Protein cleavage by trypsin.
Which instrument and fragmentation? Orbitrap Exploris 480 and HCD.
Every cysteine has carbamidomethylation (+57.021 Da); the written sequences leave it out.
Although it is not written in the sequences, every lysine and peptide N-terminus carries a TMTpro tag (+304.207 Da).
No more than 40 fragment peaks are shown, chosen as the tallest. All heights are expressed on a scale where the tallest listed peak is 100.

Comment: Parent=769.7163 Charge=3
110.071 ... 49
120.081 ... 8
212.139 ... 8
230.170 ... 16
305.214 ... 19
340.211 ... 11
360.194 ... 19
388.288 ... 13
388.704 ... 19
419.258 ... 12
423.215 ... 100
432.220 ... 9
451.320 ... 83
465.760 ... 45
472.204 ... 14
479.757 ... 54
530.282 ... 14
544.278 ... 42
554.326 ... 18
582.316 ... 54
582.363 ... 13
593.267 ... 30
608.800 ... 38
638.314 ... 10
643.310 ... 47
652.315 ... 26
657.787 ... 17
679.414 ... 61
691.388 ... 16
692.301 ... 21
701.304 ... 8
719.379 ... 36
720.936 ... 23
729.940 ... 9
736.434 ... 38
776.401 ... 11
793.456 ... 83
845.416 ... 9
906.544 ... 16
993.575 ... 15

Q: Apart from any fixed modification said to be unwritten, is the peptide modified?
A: Yes. What should be reported: phosphorylation on S6.

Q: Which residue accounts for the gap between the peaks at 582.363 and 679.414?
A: The spacing comes out at 97.051. That corresponds to proline (P), residue mass 97.053.

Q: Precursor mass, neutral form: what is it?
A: Neutral mass = 3 × (m/z − 1.00728) = 2306.127 Da.

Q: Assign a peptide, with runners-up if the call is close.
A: GGYHGS[Phospho]LEESLGGPMK - confident

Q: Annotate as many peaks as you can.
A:
451.32,y(1)
582.36,y(2)
679.41,y(3)
340.21,y(3)^2+
736.43,y(4)
793.46,y(5)
906.54,y(6)
993.58,y(7)
419.26,b(2)
582.32,b(3)
719.38,b(4)
360.19,b(4)^2+
776.40,b(5)
388.70,b(5)^2+
472.20,b(6)^2+
593.27,b(8)^2+
657.79,b(9)^2+
701.30,b(10)^2+
845.42,b(6)-H3PO4
423.22,b(6)-H3PO4^2+
479.76,b(7)-H3PO4^2+
544.28,b(8)-H3PO4^2+
608.80,b(9)-H3PO4^2+
652.32,b(10)-H3PO4^2+
692.30,b(10)-H2O^2+
554.33,a(3)
691.39,a(4)
110.07,H immonium
305.21,cleaved tag

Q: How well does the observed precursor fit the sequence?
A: Compared with the calculated m/z (769.7161), the error amounts to +0.3 ppm.

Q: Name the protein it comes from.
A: Transcription factor HIVEP2 (HIVEP2, P31629), residues 309 to 324.

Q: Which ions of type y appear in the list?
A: y1, y2, y3, y4, y5, y6 and y7.